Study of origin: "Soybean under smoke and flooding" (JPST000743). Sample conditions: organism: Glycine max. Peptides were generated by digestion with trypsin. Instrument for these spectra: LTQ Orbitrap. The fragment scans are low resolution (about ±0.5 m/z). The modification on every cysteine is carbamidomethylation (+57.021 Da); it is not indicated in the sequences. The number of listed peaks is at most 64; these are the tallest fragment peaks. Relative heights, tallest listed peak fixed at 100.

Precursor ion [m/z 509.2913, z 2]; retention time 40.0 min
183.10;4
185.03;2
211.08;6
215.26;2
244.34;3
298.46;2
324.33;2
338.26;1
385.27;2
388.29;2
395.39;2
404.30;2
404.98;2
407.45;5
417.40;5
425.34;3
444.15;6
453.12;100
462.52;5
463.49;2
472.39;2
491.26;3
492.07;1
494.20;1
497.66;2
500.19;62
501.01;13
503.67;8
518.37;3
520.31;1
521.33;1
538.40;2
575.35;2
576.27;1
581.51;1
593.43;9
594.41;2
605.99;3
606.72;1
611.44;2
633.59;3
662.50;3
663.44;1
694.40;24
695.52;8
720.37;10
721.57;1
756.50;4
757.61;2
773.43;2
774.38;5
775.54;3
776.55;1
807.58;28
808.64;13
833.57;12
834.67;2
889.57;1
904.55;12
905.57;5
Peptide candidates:
  LPITWYPK: 0.99
Modifications: none | Calculated monoisotopic mass: 1016.5695 Da | Precursor error: -1.4 ppm | Matched intensity: 71% | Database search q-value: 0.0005 | Neutral mass: 1016.568 Da | Order taken from the database: W5-Y6, P7-K8
Peak identities: y2 244.34; y5 694.40; y6 807.58; y6(2+) 404.30; y7 904.55; y7(2+) 453.12; b2 211.08; b3 324.33; b4 425.34; b6 774.38; y4-H2O 575.35; b6-H2O 756.50; a2 183.10; y4 or b5-H2O 593.43; precursor-H2O(2+) 500.19; y5 13C 695.52; b6-H2O 13C 757.61; b6 13C 775.54; y6 13C 808.64; y7 13C 905.57